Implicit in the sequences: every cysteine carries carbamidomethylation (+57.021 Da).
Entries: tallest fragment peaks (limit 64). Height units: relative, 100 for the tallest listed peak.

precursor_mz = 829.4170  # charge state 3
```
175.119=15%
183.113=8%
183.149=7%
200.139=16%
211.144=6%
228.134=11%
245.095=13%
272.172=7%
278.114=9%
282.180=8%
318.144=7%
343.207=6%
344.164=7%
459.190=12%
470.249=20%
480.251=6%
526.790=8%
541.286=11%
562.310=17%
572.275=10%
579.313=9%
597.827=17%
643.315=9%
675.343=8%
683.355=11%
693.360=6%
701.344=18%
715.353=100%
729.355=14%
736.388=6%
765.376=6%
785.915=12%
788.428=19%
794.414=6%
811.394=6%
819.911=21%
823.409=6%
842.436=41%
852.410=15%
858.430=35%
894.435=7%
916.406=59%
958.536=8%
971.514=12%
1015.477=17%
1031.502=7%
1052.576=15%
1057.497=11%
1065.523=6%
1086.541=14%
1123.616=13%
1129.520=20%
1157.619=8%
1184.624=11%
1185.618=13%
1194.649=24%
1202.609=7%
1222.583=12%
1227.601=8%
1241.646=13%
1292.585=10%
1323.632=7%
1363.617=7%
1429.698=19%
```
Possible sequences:
1. LRNESELPIAAYNVSGEYSM[+15.9949]VK (90%)
Modified residues: oxidation on M20
Calculated mass: 2485.2159 Da
Share of listed intensity explained: 41%
Bond coverage: 11 of 21
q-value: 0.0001
Observed mass: 2485.229 Da
Residues the ladder does not order: L1-E6, S15-E17, S19-K22
Ions assigned: 282.180 (internal-PIA), 470.249 (b8++), 480.251 (y4), 526.790 (b9++), 562.310 (b10++), 579.313 (y5-CH4SO), 597.827 (b11++), 643.315 (y5), 729.355 (b6), 736.388 (b13++), 765.376 (y14-H2O++), 785.915 (b14++), 823.409 (prec-H2O+++), 842.436 (b7), 852.410 (y8-CH4SO), 916.406 (y8), 1015.477 (y9), 1052.576 (b9), 1065.523 (y10-CH4SO), 1123.616 (b10), 1129.520 (y10), 1194.649 (b11), 1292.585 (y11), 1363.617 (y12)
Further peaks fit a co-eluting peptide: QVPM[+15.9949]VDLPLGATEDR [z=2] - 175.119 (y1), 228.134 (b2), 858.430 (y8), 971.514 (y9), 1086.541 (y10), 1185.618 (y11), 1429.698 (y13)

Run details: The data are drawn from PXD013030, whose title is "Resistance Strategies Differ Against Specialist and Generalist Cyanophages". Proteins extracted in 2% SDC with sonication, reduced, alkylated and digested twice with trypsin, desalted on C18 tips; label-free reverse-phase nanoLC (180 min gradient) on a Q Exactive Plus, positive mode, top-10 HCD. Protease for the digest: trypsin. Peptides were fragmented with HCD.